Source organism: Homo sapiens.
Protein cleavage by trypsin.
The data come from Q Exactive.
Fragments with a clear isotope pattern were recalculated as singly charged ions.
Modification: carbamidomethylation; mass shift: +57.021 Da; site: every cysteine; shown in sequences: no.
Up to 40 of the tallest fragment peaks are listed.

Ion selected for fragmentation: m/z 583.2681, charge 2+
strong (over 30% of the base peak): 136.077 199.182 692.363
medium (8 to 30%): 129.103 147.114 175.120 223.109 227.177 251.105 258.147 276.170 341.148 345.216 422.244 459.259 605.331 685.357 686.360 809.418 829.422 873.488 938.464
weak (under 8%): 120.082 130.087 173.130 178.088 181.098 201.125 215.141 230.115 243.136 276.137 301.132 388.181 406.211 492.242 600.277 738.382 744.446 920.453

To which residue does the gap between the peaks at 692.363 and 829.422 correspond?
The gap equals 137.059 and corresponds to histidine (H), which has a residue mass of 137.059.

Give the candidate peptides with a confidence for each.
{"(ac)-MYHSLSETR": "confident"}

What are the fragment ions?
175.120 y1 | 276.170 y2 | 492.242 y4 | 605.331 y5 | 692.363 y6 | 829.422 y7 | 406.211 y7-H2O++ | 136.077 imm(Y)

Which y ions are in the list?
y1, y2, y4, y5, y6 and y7.

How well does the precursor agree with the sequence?
The deviation from the calculated m/z of 583.2690 is -1.5 ppm.